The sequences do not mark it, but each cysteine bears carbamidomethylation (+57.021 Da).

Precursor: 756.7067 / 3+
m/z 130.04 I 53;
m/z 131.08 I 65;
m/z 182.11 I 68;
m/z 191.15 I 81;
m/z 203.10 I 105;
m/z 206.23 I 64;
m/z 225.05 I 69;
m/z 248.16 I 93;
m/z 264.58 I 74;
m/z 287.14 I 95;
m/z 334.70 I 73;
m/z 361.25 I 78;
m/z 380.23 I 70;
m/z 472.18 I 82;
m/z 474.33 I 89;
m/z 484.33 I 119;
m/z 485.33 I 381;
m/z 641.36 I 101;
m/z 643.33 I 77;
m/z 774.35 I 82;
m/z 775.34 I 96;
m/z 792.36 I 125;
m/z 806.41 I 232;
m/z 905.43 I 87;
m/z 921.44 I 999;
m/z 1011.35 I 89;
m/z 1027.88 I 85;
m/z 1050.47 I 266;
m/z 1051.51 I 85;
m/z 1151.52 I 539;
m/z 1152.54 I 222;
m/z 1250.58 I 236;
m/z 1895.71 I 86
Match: SAQFEQTLLVTEN[+0.9840]GCDILTK (prob. 99%)
Modifications: deamidation on N13
Mass error: -0.4 ppm
Matched intensity: 59%
Bond coverage: 11 of 19
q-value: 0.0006
Species: Trichoplusia ni
Observed mass: 2267.098 Da
Peak labels: 131.08 -> a2, 248.16 -> y2, 287.14 -> b3, 361.25 -> y3, 474.33 -> y4, 774.35 -> b7-H2O, 792.36 -> b7, 806.41 -> y7, 905.43 -> b8, 921.44 -> y8, 1050.47 -> y9, 1151.52 -> y10, 1250.58 -> y11

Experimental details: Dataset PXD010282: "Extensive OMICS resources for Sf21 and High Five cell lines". The study covers Spodoptera frugiperda and Trichoplusia ni. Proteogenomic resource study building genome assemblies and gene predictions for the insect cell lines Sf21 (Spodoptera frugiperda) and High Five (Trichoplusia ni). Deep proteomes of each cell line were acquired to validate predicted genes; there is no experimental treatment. Recorded for this sample: strain: High Five; material: cells; extract: tryptic peptides, high pH reversed-phase prefractionated; method: MaxQuant Andromeda peak list, HCD FTMS. Digestion protease: trypsin. Processing: isotope clusters collapsed and converted to charge 1; other peaks left as measured.